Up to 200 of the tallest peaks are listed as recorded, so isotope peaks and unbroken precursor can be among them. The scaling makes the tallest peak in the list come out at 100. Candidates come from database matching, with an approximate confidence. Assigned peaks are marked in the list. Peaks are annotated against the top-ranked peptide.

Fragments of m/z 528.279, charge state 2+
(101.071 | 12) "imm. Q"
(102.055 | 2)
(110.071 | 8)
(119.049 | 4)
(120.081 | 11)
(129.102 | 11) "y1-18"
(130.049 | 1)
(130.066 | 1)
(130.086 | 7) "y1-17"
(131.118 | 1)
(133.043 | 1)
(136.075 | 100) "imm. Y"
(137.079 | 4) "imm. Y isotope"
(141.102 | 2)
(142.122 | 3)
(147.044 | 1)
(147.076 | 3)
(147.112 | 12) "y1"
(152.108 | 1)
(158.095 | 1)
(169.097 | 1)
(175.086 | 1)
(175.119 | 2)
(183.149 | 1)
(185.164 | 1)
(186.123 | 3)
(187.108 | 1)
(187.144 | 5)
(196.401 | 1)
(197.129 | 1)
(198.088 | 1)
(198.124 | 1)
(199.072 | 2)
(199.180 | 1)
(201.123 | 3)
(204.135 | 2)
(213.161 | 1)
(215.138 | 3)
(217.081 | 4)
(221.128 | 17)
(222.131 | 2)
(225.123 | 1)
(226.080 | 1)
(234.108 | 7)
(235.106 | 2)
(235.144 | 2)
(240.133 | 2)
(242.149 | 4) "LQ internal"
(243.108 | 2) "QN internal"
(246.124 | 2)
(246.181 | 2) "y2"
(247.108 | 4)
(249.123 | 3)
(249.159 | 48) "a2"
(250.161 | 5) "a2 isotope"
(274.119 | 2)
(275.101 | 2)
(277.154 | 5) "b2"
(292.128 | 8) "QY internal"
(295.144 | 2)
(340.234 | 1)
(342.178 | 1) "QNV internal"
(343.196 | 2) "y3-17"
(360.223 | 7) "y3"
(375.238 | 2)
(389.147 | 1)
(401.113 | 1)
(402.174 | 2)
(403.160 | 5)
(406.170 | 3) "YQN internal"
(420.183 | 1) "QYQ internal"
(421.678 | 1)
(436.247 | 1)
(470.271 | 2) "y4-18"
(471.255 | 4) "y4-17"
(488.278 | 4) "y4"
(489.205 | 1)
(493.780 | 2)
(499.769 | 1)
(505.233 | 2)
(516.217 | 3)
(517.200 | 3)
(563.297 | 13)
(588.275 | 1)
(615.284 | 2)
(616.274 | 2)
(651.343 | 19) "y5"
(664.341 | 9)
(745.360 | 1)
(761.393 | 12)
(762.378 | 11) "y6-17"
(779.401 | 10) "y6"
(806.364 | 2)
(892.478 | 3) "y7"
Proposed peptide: YLQYQNVK
Confidence in the match: very strong
Next best: n/a
Modified residues: none; Molecular formula: C49H74N12O14; Matched intensity: 60%; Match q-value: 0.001; Protein match: Superoxide dismutase (DASC09_019920, A0AAV5QJ74); Location: 198-205; Observed mass: 1054.543 Da; Cleavage: one end was not made by the enzyme

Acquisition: Sample species: Saccharomycopsis capsularis. Sample conditions: strain: CBS5638; material: cells; treatment: sporulation; time: 24 days; medium: YM agar. The enzyme used for digestion was trypsin. The peptides were measured on Q Exactive. The software merged each recognised isotope cluster into one peak at charge 1.